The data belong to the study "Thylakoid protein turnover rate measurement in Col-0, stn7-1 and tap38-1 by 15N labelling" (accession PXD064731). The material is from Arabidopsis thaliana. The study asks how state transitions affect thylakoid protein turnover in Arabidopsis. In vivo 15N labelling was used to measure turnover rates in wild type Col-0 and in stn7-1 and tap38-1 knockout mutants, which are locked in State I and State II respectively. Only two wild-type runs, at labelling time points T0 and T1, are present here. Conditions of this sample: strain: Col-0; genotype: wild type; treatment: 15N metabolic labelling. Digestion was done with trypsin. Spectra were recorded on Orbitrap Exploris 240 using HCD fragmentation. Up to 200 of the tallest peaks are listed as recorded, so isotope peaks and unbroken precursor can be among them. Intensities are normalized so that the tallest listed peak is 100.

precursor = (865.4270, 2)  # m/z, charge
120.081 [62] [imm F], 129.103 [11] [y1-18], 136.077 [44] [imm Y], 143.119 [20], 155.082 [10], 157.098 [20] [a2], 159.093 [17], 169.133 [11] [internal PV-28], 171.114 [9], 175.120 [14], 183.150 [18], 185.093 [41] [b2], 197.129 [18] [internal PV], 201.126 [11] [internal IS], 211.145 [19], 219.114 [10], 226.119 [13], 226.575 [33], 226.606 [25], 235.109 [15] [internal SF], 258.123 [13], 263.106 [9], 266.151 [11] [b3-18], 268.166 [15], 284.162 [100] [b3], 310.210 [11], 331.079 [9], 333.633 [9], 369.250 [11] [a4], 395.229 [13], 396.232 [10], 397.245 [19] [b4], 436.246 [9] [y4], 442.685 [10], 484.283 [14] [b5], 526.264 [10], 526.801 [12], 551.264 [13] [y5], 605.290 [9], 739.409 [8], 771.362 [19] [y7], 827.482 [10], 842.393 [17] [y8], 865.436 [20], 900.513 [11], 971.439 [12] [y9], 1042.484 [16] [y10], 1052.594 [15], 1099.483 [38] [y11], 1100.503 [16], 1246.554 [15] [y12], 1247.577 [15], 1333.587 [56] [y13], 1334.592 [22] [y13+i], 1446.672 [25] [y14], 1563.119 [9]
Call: SPVISFGAEAGYDTTSK
Match probability: 0.99
Alternatives: n/a
Chemical formula: C76H116N18O28
Calculated mass: 1728.8206 Da
Share of listed intensity explained: 60%
Cleavages seen: 11 of 16
Neutral mass: 1728.839 Da
Cleavage: one end was not made by the enzyme